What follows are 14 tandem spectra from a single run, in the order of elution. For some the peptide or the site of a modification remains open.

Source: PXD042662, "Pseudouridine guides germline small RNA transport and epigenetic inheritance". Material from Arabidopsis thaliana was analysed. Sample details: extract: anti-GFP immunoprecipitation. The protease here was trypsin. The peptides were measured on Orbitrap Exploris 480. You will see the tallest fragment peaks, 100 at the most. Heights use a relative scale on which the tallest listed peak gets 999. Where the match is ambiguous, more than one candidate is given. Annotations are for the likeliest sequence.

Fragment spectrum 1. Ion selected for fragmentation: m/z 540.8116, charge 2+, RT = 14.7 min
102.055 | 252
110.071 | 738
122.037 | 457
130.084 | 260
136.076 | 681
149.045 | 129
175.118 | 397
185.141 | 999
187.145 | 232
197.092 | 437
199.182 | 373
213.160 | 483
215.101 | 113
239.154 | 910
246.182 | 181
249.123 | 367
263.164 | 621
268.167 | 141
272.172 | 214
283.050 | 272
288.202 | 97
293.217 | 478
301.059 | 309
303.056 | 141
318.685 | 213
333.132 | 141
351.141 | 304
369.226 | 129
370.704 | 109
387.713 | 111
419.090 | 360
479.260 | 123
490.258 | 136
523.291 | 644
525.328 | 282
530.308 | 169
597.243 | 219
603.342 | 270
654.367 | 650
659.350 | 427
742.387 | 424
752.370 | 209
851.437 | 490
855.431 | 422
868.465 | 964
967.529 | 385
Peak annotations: 102.055 is immonium E | 175.118 is y1 | 213.160 is b2 | 263.164 is y4^2+ | 272.172 is y2 | 318.685 is y5-H2O^2+ | 525.328 is y4 | 654.367 is y5 | 752.370 is y6-NH3 | 851.437 is y7-NH3 | 868.465 is y7 | 967.529 is y8
Putative peptide: LVVDEPRPR (very strong, 99%)
Mods: none | Formula: C47H81N15O14 | Backbone bonds with an ion: 6 of 8 | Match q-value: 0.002 | Measured neutral mass: 1079.609 Da

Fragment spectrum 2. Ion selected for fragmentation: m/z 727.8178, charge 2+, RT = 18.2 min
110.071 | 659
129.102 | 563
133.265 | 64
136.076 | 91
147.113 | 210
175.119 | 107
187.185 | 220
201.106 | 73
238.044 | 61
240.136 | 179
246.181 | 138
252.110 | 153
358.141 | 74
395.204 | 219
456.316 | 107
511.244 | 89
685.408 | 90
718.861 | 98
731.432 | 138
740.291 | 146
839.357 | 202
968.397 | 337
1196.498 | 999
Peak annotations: 136.076 is immonium Y | 175.119 is y1 | 240.136 is b2-H2O | 358.141 is EPM internal | 395.204 is y3 | 740.291 is y6 | 839.357 is y7 | 968.397 is y8 | 1196.498 is y10
Putative peptide: KEPMEVDDDYGR via the M+1 peak (very strong, 99%)
Mods: none | Formula: C60H92N16O24S | Backbone bonds with an ion: 6 of 11 | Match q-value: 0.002 | Measured neutral mass: 1453.621 Da (M+1 peak)

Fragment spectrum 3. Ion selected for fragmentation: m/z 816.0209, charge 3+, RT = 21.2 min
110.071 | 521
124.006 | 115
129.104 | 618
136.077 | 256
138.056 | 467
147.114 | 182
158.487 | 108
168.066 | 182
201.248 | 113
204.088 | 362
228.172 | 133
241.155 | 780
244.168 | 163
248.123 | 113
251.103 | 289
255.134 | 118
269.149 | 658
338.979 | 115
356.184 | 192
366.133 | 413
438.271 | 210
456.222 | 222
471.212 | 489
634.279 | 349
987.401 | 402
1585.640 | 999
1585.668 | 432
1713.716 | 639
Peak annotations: 110.071 is immonium H | 129.104 is y1-H2O | 136.077 is immonium Y | 147.114 is y1 | 228.172 is VK internal | 241.155 is a2 | 251.103 is SY internal | 269.149 is b2 | 356.184 is b3 | 366.133 is SDY internal | 456.222 is y4 | 471.212 is b4 | 634.279 is b5 | 987.401 is b18-NH3^2+ | 1585.640 is y15 | 1713.716 is y16
Putative peptide: (+26.02)-IESDYVKPSYGGHEDDGDDGHK (weak, 40%)
Measured neutral mass: 2445.041 Da

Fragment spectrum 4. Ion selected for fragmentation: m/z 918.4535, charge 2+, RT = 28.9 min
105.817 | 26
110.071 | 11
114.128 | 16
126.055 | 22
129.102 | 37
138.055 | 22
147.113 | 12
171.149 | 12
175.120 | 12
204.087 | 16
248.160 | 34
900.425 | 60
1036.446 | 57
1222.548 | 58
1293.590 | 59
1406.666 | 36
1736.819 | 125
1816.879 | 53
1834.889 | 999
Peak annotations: 129.102 is y1-H2O | 147.113 is y1 | 248.160 is y2 | 1036.446 is y10 | 1222.548 is y12 | 1293.590 is y13 | 1406.666 is y14
Putative peptide: KGGSVLASVGDDSVADETK via the M+1 peak (strong, 90%)
Mods: none | Formula: C75H127N21O32 | Backbone bonds with an ion: 6 of 18 | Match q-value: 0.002 | Measured neutral mass: 1834.892 Da (M+1 peak)

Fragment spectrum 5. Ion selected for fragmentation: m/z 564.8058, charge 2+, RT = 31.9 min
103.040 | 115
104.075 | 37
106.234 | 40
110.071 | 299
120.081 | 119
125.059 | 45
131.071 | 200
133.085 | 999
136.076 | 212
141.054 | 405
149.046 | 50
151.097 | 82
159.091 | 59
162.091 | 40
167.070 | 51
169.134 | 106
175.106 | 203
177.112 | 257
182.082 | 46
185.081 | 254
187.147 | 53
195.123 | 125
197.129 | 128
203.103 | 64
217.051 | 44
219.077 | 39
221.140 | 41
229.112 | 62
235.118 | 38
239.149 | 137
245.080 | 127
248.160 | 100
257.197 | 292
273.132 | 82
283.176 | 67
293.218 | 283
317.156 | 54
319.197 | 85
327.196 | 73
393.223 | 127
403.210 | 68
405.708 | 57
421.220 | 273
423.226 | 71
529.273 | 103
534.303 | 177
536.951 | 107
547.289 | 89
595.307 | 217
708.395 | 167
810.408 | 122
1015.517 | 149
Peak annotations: 110.071 is immonium H | 120.081 is immonium F | 169.134 is a2 | 197.129 is b2 | 248.160 is y2 | 319.197 is y3 | 393.223 is a4 | 403.210 is b4-H2O | 405.708 is b7^2+ | 421.220 is b4 | 423.226 is y7^2+ | 534.303 is b5 | 595.307 is y5 | 708.395 is y6 | 810.408 is b7
Putative peptide: (+26.02)-LGSHIFEATK (moderate, 65%)
Measured neutral mass: 1127.597 Da

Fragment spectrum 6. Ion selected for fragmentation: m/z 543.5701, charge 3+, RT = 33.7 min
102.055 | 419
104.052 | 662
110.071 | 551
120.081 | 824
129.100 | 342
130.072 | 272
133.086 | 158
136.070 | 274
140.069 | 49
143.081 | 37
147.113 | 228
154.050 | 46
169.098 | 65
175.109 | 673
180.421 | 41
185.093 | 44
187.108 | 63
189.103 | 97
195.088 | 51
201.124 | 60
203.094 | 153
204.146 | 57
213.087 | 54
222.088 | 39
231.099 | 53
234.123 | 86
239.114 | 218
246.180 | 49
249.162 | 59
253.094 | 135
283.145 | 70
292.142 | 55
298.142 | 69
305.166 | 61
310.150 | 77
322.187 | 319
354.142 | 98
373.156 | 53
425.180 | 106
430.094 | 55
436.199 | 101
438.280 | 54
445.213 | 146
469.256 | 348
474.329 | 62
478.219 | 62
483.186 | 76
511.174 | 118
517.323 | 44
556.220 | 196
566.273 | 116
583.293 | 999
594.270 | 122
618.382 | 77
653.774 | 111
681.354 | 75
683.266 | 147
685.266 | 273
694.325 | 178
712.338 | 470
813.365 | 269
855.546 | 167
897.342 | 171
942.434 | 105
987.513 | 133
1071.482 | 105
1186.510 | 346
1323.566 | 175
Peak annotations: 102.055 is immonium E | 104.052 is immonium M | 110.071 is immonium H | 120.081 is immonium F | 213.087 is ET-H2O internal | 231.099 is ET internal | 239.114 is TH internal | 253.094 is HD internal | 292.142 is ATH-H2O internal | 305.166 is y2-NH3 | 310.150 is ATH internal | 322.187 is y2 | 354.142 is THD internal | 425.180 is ATHD internal | 469.256 is y3 | 483.186 is THDE internal | 556.220 is b5 | 566.273 is y4-NH3 | 583.293 is y4 | 653.774 is y10-NH3^2+ | 685.266 is b6 | 694.325 is y5-H2O | 712.338 is y5 | 897.342 is b8-H2O | 942.434 is y7 | 1071.482 is y8 | 1186.510 is y9 | 1323.566 is y10
Putative peptide: MATHDEETENFFR via the M+2 peak (very strong, 99%)
Mods: none | Formula: C69H99N19O25S | Backbone bonds with an ion: 8 of 12 | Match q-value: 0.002 | Measured neutral mass: 1627.688 Da (M+2 peak)

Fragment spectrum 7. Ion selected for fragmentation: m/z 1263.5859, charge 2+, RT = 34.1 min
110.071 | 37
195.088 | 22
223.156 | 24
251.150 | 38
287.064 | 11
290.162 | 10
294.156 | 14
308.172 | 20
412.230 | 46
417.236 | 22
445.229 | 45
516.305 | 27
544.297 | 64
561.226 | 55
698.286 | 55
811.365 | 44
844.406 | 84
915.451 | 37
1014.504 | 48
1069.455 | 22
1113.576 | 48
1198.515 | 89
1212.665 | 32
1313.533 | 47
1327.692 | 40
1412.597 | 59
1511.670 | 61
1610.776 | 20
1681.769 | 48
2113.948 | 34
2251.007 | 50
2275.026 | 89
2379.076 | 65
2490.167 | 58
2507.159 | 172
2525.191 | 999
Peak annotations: 110.071 is immonium H | 195.088 is GH internal | 223.156 is a2 | 251.150 is b2 | 287.064 is HC(+45.99) internal | 290.162 is b3-H2O | 294.156 is GHV internal | 308.172 is b3 | 412.230 is y3 | 417.236 is a4 | 445.229 is b4 | 516.305 is a5 | 544.297 is b5 | 561.226 is y4 | 698.286 is y5 | 811.365 is y6 | 844.406 is b8 | 915.451 is b9 | 1014.504 is b10 | 1069.455 is y8 | 1113.576 is b11 | 1198.515 is y9 | 1212.665 is b12 | 1313.533 is y10 | 1327.692 is b13 | 1412.597 is y11 | 1511.670 is y12 | 1681.769 is y14 | 2113.948 is b19 | 2251.007 is b20 | 2275.026 is y20 | 2379.076 is b21
Putative peptide: HLGHVNADAVVVDEEELHC(+45.99)HQK via the M+1 peak (very strong, 99%)
Mods: methylthio (MMTS) blocking on C19 | Formula: C106H165N33O35S2 | Backbone bonds with an ion: 17 of 21 | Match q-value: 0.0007 | Measured neutral mass: 2525.157 Da (M+1 peak)

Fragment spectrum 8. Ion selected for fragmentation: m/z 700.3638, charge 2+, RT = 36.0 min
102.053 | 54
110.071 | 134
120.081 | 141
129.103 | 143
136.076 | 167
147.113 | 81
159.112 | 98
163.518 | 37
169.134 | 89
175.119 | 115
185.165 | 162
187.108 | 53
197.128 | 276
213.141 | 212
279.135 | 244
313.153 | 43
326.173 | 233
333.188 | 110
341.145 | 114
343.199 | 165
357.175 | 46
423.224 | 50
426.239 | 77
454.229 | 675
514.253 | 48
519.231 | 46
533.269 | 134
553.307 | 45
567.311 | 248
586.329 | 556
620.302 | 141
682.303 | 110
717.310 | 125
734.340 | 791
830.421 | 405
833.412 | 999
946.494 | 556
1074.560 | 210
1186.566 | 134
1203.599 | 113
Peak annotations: 169.134 is a2 | 175.119 is y1 | 197.128 is b2 | 326.173 is b3 | 333.188 is y3 | 454.229 is b4 | 533.269 is y5 | 567.311 is b5 | 620.302 is y6 | 717.310 is y7-NH3 | 734.340 is y7 | 833.412 is y8 | 946.494 is y9 | 1074.560 is y10 | 1186.566 is y11-NH3 | 1203.599 is y11
Putative peptide: (+26.02)-LGEQLVNSAEGTR (strong, 90%)
Mods: an acetaldehyde adduct on the N-terminus | Backbone bonds with an ion: 9 of 12 | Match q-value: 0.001 | Measured neutral mass: 1398.713 Da

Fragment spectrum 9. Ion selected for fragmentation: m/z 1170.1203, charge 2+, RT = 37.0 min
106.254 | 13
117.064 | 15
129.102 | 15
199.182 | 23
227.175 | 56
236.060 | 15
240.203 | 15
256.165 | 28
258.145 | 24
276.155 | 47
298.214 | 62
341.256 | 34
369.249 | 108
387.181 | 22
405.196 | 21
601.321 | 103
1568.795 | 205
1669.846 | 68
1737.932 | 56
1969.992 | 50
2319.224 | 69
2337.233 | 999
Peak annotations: 129.102 is y1-H2O | 199.182 is a2 | 227.175 is b2 | 256.165 is LAA internal | 258.145 is y2-H2O | 276.155 is y2 | 298.214 is b3 | 341.256 is a4 | 369.249 is b4 | 387.181 is y3-H2O | 405.196 is y3 | 601.321 is y5 | 1568.795 is y15 | 1669.846 is y16 | 2337.233 is prec
Putative peptide: LLAALGETPAAERPASSTPVEEK via the M+2 peak (strong, 90%)
Mods: none | Formula: C101H169N27O36 | Backbone bonds with an ion: 8 of 22 | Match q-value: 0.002 | Measured neutral mass: 2338.226 Da (M+2 peak)

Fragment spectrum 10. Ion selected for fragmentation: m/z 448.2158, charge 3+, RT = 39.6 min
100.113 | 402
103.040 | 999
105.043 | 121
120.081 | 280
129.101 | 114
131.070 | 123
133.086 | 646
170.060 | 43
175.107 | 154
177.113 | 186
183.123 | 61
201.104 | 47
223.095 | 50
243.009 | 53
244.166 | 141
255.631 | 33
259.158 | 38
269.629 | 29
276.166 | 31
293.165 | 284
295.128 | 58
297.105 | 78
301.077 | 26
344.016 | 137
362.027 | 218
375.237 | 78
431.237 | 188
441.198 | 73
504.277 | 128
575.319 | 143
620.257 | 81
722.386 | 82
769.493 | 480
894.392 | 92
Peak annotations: 120.081 is b3-H2O^2+ | 276.166 is y2 | 375.237 is y3 | 504.277 is y4 | 575.319 is y5 | 620.257 is b6 | 722.386 is y6
Putative peptide: KAGDVC(+45.99)FAEVTR via the M+1 peak (strong, 90%)
Mods: methylthio (MMTS) blocking on C6 | Formula: C56H92N16O18S2 | Backbone bonds with an ion: 5 of 11 | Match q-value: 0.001 | Measured neutral mass: 1341.626 Da (M+1 peak)

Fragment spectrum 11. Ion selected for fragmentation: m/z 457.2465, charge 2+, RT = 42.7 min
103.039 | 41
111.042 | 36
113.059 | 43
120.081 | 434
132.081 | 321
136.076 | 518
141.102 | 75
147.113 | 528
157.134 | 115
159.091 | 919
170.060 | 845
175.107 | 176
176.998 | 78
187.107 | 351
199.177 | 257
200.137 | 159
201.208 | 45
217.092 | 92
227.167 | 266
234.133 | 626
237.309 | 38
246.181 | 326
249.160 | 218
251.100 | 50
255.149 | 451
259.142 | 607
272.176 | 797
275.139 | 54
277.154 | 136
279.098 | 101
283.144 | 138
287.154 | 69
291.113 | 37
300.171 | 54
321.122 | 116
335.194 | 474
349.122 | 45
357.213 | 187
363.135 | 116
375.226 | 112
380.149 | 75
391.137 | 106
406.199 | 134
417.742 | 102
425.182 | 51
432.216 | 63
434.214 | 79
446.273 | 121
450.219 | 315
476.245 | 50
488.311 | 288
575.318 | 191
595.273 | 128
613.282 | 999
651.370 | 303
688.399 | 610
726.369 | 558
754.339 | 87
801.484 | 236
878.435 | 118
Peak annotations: 120.081 is immonium F | 136.076 is immonium Y | 147.113 is y1 | 246.181 is y2 | 357.213 is y3-H2O | 375.226 is y3 | 425.182 is b3 | 488.311 is y4 | 651.370 is y5
Putative peptide: NFYIEVK via the M+1 peak (strong, 95%)
Mods: none | Formula: C44H65N9O12 | Backbone bonds with an ion: 5 of 6 | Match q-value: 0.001 | Measured neutral mass: 912.478 Da (M+1 peak)

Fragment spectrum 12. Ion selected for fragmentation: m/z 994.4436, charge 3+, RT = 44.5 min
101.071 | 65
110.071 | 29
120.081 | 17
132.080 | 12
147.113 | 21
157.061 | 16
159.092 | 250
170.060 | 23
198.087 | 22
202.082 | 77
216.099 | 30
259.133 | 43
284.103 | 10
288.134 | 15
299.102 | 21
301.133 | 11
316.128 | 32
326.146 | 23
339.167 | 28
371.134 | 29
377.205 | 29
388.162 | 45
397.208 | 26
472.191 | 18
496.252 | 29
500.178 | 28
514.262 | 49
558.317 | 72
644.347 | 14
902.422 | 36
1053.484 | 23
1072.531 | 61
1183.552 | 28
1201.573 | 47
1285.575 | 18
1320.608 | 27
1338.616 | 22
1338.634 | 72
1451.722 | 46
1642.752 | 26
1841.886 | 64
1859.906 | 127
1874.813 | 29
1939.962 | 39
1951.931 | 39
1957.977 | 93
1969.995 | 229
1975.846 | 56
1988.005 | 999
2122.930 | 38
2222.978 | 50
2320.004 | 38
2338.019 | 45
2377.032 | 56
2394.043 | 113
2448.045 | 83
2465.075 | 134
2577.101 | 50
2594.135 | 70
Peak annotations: 101.071 is immonium Q | 110.071 is immonium H | 120.081 is immonium F | 147.113 is y1 | 159.092 is immonium W | 377.205 is y3 | 496.252 is y4-H2O | 514.262 is y4 | 902.422 is y7 | 1072.531 is y9 | 1183.552 is y10-H2O | 1201.573 is y10 | 1338.634 is y11 | 1451.722 is y12
Putative peptide: ETWQQGN(+0.98)TFTC(+45.99)SVLHEGLHNHHTEK via the M+1 peak (weak, 50%) / ETWQQGNTFTC(+45.99)SVLHEGLHNHHTEK via the M+2 peak (very weak, 15%) / ETWQQ(+0.98)GNTFTC(+45.99)SVLHEGLHNHHTEK via the M+1 peak (very weak, 15%) / ETWQ(+0.98)QGNTFTC(+45.99)SVLHEGLHNHHTEK via the M+1 peak (very weak, 10%)
Deamidation and a 13C precursor both add about 1 Da.
Measured neutral mass: 2980.309 Da (M+1 peak)

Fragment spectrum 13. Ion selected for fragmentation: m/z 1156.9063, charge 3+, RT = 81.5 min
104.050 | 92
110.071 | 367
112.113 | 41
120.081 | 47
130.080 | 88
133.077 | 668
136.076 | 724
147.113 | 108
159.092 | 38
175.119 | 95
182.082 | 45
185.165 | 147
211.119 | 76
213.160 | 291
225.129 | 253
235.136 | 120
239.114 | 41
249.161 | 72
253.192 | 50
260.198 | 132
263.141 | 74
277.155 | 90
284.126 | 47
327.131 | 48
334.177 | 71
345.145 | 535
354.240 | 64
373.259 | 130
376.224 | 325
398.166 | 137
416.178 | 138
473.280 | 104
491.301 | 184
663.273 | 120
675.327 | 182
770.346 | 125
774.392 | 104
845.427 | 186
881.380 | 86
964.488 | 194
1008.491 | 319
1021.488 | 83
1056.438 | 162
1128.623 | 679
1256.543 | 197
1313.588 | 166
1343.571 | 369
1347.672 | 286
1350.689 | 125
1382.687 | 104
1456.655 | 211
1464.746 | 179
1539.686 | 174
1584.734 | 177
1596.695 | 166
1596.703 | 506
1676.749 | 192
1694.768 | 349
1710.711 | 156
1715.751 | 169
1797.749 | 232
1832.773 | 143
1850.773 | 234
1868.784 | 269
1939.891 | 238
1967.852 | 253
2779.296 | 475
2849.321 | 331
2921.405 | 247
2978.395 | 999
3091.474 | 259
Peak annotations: 110.071 is immonium H | 120.081 is immonium F | 136.076 is immonium Y | 175.119 is y1 | 185.165 is a2 | 213.160 is b2 | 284.126 is GPE internal | 334.177 is YLG internal | 376.224 is b3 | 675.327 is y5 | 770.346 is y13^2+ | 774.392 is y6 | 845.427 is y7 | 1008.491 is y8 | 1256.543 is y10 | 1313.588 is y11 | 1539.686 is y13 | 1596.695 is y14 | 2779.296 is y26 | 2921.405 is b29 | 2978.395 is y29 | 3091.474 is y30
Putative peptide: VLYLGAASGTTVSHVSDLVGPEGC(+45.99)VYAVEFSHR via the M+2 peak (strong, 90%)
Mods: methylthio (MMTS) blocking on C24 | Formula: C153H236N40O48S2 | Backbone bonds with an ion: 14 of 32 | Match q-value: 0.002 | Measured neutral mass: 3467.697 Da (M+2 peak)

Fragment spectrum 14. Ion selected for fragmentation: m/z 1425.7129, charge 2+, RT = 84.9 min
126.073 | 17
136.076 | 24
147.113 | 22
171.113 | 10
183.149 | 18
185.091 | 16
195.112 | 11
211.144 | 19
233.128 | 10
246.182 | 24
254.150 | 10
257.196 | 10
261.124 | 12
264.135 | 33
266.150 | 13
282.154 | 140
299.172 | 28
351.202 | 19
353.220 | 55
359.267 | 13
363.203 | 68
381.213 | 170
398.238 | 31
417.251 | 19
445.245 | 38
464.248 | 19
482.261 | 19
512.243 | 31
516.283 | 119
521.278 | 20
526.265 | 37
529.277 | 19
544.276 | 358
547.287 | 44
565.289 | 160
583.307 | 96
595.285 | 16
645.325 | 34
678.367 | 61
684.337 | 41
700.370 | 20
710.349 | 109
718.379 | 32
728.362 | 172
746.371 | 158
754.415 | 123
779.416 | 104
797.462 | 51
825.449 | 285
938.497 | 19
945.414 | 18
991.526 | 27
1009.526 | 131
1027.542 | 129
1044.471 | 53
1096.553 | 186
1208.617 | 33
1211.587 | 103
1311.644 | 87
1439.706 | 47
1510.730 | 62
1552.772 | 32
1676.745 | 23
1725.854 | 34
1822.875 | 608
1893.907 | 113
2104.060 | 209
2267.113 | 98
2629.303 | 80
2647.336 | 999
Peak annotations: 136.076 is immonium Y | 147.113 is y1 | 171.113 is LG internal | 183.149 is PL-CO internal | 185.091 is b2-H2O | 195.112 is PP internal | 211.144 is PL internal | 233.128 is YP-CO internal | 246.182 is y2 | 261.124 is YP internal | 359.267 is y3 | 381.213 is PPSV internal | 445.245 is YPLA internal | 512.243 is PGSAAQ internal | 544.276 is PPSVY internal | 565.289 is y5 | 583.307 is b6 | 678.367 is y6 | 718.379 is a7 | 728.362 is b7-H2O | 746.371 is b7 | 779.416 is y7 | 938.497 is b9-H2O | 991.526 is y9-H2O | 1009.526 is y9 | 1027.542 is b10 | 1096.553 is y10 | 1311.644 is y12 | 1439.706 is y13 | 1510.730 is y14 | 1725.854 is y17 | 1822.875 is y18 | 1893.907 is y19 | 2104.060 is y21 | 2267.113 is y22 | 2629.303 is y26-H2O | 2647.336 is y26
Putative peptide: TTPPSVYPLAPGSAAQTNSMVTLGC(+45.99)LVK via the M+1 peak (very strong, 99%)
Mods: methylthio (MMTS) blocking on C25 | Formula: C124H205N31O39S3 | Backbone bonds with an ion: 17 of 27 | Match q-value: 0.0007 | Measured neutral mass: 2849.411 Da (M+1 peak)